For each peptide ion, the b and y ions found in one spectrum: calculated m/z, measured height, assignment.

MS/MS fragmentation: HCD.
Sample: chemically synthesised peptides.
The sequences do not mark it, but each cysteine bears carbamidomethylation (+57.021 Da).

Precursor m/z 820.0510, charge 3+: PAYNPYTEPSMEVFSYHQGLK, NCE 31
147.11 43 y1
159.11 3 y3²⁺
169.10 94 b2
260.20 9 y2
291.67 2 y5²⁺
317.22 12 y3
332.16 43 b3
445.28 13 y4
446.20 76 b4
490.25 32 y8²⁺
539.79 4 y9²⁺
543.26 17 b5
582.34 40 y5
604.31 9 y10²⁺
669.83 11 y11²⁺
706.32 18 b6
745.40 23 y6
761.87 31 y13²⁺
807.37 10 b7
826.39 8 y14²⁺
832.43 55 y7
876.92 13 y15²⁺
936.41 52 b8
979.50 100 y8
1006.97 52 y17²⁺
1033.46 1 b9
1064.00 5 y18²⁺
1078.57 28 y9
1120.49 21 b10
1207.61 18 y10
1338.65 10 y11
1380.58 8 b12
1425.68 18 y12
1522.74 46 y13
1651.78 11 y14
1752.83 3 y15

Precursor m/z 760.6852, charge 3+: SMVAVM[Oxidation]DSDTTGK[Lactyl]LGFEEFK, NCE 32
147.11 33 y1
219.08 48 b2
294.18 26 y2
318.15 36 b3
389.19 21 b4
423.22 12 y3
435.22 6 y7²⁺
488.25 12 b5
552.27 7 y4
699.33 13 y5
722.35 7 y12²⁺
750.32 3 b7
756.36 100 y6
823.38 1 y14²⁺
837.35 9 b8
869.44 49 y7
929.42 1 b17²⁺
952.38 2 b9
1031.49 1 y18²⁺
1053.42 1 b10
1067.47 3 b19²⁺
1069.56 6 y8
1126.58 14 y9
1154.47 2 b11
1211.49 1 b12
1227.63 8 y10
1328.67 2 y11
1411.61 1 b13
1443.70 1 y12
1524.69 1 b14
1530.73 1 y13
1645.76 1 y14
1728.78 1 b16

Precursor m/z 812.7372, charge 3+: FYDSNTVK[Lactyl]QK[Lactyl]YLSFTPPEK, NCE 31
147.11 15 y1
235.63 1 y4²⁺
276.16 5 y2
311.14 8 b2
359.69 1 y6²⁺
373.21 15 y3
426.17 7 b3
470.26 100 y4
513.20 1 b4
541.28 1 y9²⁺
571.31 21 y5
627.24 5 b5
678.33 6 b10²⁺
705.37 1 y11²⁺
718.38 10 y6
728.29 6 b6
805.41 33 y7
816.40 1 b12²⁺
827.36 5 b7
918.49 34 y8
983.98 1 b15²⁺
1006.02 2 y16²⁺
1063.54 1 y17²⁺
1081.56 10 y9
1155.53 10 b9
1281.67 6 y10
1355.65 2 b10
1409.73 1 y11
1609.85 1 y12

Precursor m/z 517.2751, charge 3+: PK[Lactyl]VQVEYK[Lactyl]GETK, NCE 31
147.11 13 y1
248.16 43 y2
263.16 17 b4²⁺
298.18 48 b2
312.69 2 b5²⁺
317.67 6 y5²⁺
377.20 5 y3
377.21 5 b6²⁺
397.24 55 b3
399.21 16 y6²⁺
434.22 81 y4
513.26 1 y8²⁺
525.30 100 b4
624.37 56 b5
634.34 57 y5
651.83 1 b10²⁺
702.36 1 b11²⁺
753.41 22 b6
797.40 78 y6
916.48 6 b7
926.45 23 y7
1025.52 4 y8

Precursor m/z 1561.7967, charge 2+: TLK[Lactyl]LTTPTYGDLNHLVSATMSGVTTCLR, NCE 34
175.12 17 y1
215.14 9 b2
288.20 5 y2
415.26 100 b3
528.34 18 b4
629.39 6 b5
650.33 1 y5
730.43 3 b6
806.42 7 y7
1283.61 2 y12
1627.83 3 b14
1740.92 2 b15
1839.99 3 b16
2031.99 2 y19

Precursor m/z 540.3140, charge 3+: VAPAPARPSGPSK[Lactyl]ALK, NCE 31
147.11 8 y1
171.11 14 b2
260.20 4 y2
268.17 1 b3
331.23 3 y3
339.20 1 b4
386.73 1 y7²⁺
424.24 1 b9²⁺
452.75 1 b10²⁺
478.77 1 y9²⁺
507.29 2 b6
531.35 1 y4
556.82 1 y10²⁺
592.34 3 y11²⁺
618.38 1 y5
640.87 100 y12²⁺
676.39 23 y13²⁺
715.43 1 y6
724.91 38 y14²⁺
760.43 3 y15²⁺
760.45 3 b8
772.46 1 y7
859.49 1 y8
956.54 2 y9
1183.68 1 y11
1280.73 1 y12

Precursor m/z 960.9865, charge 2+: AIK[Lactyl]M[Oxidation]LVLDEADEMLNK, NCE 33
147.11 18 y1
185.13 10 b2
261.16 42 y2
374.24 29 y3
385.24 87 b3
505.28 33 y4
532.28 46 b4
634.32 30 y5
645.36 29 b5
744.43 16 b6
749.35 18 y6
820.39 22 y7
857.52 4 b7
868.93 3 y14²⁺
949.43 27 y8
1064.46 58 y9
1101.59 3 b9
1177.54 100 y10
1276.61 57 y11
1389.69 41 y12
1536.73 16 y13

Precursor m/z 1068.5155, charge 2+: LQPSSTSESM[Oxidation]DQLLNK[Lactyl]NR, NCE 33
175.12 33 y1
242.15 66 b2
289.16 34 y2
489.28 48 y3
603.32 100 y4
716.40 80 y5
829.49 40 y6
947.94 63 y16²⁺
957.55 64 y7
1072.57 54 y8
1219.61 16 y9
1306.64 54 y10
1435.68 29 y11
1522.72 25 y12
1894.88 27 y16

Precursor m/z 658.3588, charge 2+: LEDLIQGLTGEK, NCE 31
147.11 26 y1
243.13 83 b2
333.18 32 y3
358.16 100 b3
423.24 2 y8²⁺
434.22 18 y4
471.24 20 b4
479.78 2 y9²⁺
547.31 13 y5
601.82 9 y11²⁺
604.33 46 y6
712.39 2 b6
732.39 55 y7
845.47 47 y8
882.49 2 b8
958.56 13 y9
1073.58 51 y10
1202.63 5 y11

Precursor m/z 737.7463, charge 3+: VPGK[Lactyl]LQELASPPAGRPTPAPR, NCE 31
172.11 6 y3²⁺
175.12 100 y1
197.13 10 b2
220.63 3 y4²⁺
254.15 11 b3
272.17 26 y2
454.27 9 b4
558.82 16 y11²⁺
567.35 9 b5
602.33 43 y12²⁺
637.85 27 y13²⁺
638.36 32 y6
680.88 3 b13²⁺
694.39 66 y14²⁺
758.92 23 y15²⁺
822.94 51 y16²⁺
824.45 2 b7
879.49 65 y17²⁺
922.52 2 y9
937.54 4 b8
970.53 3 b19²⁺
979.54 3 y18²⁺
1008.06 43 y19²⁺
1008.57 30 b9
1056.58 4 y20²⁺
1116.63 3 y11
1360.75 1 b13

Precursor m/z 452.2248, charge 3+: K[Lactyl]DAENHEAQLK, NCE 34
147.11 100 y1
260.20 52 y2
316.15 37 b2
363.20 31 y6²⁺
384.17 21 b6²⁺
387.19 50 b3
388.26 11 y3
420.22 14 y7²⁺
448.69 19 b7²⁺
459.29 46 y4
484.21 13 b8²⁺
484.74 12 y8²⁺
520.26 43 y9²⁺
577.78 40 y10²⁺
588.34 58 y5
630.27 14 b5
725.39 30 y6
839.44 16 y7
896.37 23 b7
967.41 16 b8

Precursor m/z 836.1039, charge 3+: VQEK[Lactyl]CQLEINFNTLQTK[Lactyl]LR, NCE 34
175.12 37 y1
228.13 47 b2
288.20 27 y2
357.18 20 b3
488.32 23 y3
557.29 24 b4
589.37 55 y4
600.80 2 b9²⁺
717.43 100 y5
830.51 70 y6
931.56 51 y7
1045.60 77 y8
1192.67 41 y9
1306.71 42 y10
1419.80 10 y11
1548.84 6 y12
1661.92 2 y13

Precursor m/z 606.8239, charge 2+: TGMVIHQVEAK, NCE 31
147.11 92 y1
159.08 34 b2
218.15 78 y2
290.12 100 b3
320.17 3 b6²⁺
347.19 17 y3
356.19 10 y6²⁺
389.19 57 b4
412.73 3 y7²⁺
446.26 25 y4
462.27 52 y8²⁺
502.27 7 b5
527.79 18 y9²⁺
556.30 19 y10²⁺
639.33 13 b6
711.38 72 y6
767.39 16 b7
824.46 61 y7
866.46 7 b8
923.53 30 y8
995.50 24 b9
1054.57 12 y9
1066.54 3 b10
1111.59 2 y10